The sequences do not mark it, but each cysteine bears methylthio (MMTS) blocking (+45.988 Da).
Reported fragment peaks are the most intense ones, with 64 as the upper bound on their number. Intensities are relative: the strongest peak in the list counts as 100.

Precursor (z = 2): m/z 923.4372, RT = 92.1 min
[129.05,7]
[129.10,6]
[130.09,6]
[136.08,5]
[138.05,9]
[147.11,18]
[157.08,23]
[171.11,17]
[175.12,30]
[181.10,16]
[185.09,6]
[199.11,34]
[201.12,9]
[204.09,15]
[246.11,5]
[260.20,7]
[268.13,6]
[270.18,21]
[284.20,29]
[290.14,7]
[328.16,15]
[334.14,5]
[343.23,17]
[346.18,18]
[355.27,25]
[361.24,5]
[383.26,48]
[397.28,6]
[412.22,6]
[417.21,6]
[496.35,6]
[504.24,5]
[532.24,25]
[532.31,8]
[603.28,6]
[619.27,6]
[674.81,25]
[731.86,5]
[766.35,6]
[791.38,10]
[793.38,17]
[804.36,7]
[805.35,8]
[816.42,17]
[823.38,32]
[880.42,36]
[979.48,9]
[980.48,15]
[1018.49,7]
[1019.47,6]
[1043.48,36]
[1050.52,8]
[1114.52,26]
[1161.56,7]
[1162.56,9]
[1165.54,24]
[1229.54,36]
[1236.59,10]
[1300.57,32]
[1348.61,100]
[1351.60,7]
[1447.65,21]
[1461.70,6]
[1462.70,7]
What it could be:
1. ISPTFADAYSNM[Oxidation]GNTLK (secure, 99%)
Bond coverage: 12 of 16
Stretches of unproven order: I1-S2, P3-T4, N11-M12, G13-N14
Peak assignments: 147.11 -> y1 +K; 260.20 -> y2 +L; 361.24 -> y3 +T; 532.31 -> y5 +GN; 793.38 -> y7 +NM[Oxidation]; 880.42 -> y8 +S; 1043.48 -> y9 +Y; 1114.52 -> y10 +A; 1229.54 -> y11 +D; 1300.57 -> y12 +A; 1447.65 -> y13 +F; 823.38 -> y15(2+) +PT; 201.12 -> b2 +IS; 129.10 -> y1-H2O; 130.09 -> y1-NH3; 343.23 -> y3-H2O; 816.42 -> y8-CH4SO; 979.48 -> y9-CH4SO; 1050.52 -> y10-CH4SO; 1165.54 -> y11-CH4SO; 1236.59 -> y12-CH4SO; 791.38 -> y15-CH4SO(2+); 270.18 -> a3; 328.16 -> PTF-H2O internal; 334.14 -> FAD internal; 346.18 -> PTF internal; 417.21 -> PTFA internal; 532.24 -> PTFAD internal; 603.28 -> PTFADA internal; 136.08 -> immonium Y

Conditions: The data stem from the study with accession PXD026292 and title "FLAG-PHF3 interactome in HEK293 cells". Derived from Homo sapiens. Sample details: strain: HEK293T; material: cells (anti-FLAG immunoprecipitate); time: 48 h after transfection; extract: glycine eluate, trypsin digest. The peptides come from proteins digested with trypsin. Data were collected with HCD fragmentation on Q Exactive.